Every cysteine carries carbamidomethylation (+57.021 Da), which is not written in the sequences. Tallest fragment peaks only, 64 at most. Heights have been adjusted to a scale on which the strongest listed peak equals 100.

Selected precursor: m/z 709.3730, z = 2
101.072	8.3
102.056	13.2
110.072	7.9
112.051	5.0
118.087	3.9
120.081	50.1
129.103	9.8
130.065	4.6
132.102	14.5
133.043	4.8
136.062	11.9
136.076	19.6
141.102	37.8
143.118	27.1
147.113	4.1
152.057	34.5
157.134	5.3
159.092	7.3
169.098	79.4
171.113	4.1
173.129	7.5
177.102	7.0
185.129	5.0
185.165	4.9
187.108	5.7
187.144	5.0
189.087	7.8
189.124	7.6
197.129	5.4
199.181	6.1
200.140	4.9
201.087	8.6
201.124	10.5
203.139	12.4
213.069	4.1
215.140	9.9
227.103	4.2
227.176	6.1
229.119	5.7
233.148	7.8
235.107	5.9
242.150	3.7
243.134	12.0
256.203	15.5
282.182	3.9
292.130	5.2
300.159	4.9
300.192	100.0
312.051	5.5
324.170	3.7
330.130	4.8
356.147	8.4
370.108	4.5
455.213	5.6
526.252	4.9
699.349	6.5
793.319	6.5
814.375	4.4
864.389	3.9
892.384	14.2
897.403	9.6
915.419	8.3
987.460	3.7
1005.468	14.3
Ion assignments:
| m/z | ion |
|---|---|
| 132.102 | y1 |
| 203.139 | y2 |
| 300.192 | y3 |
| 793.319 | b7 |
| 892.384 | b8 |
| 1005.468 | b9 |
| 185.129 | y2-H2O |
| 282.182 | y3-H2O |
| 987.460 | b9-H2O |
| 177.102 | a2 |
| 864.389 | a8 |
| 102.056 | imm(E) |
| 120.081 | imm(F) |
| 133.043 | imm(C(cam)) |
Candidate: FGLEGCEVLIPAL
Probability correct: 0.99
Lower-ranked matches: none in contention
PTMs: only the fixed ones; Chemical formula: C65H104N14O19S; Precursor error: -0.6 ppm; Explained intensity: 34%; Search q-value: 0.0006; Precursor neutral mass: 1416.731 Da; Order taken from the database: F1-E7

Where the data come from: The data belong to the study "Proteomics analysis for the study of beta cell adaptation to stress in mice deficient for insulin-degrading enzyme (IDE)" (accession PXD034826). The sample under study is from Mus musculus. Proteolysis was carried out with trypsin. The measurements were made on timsTOF. These are deconvoluted peaks, so an ion of higher charge, the precursor included, can appear at its 1+ m/z.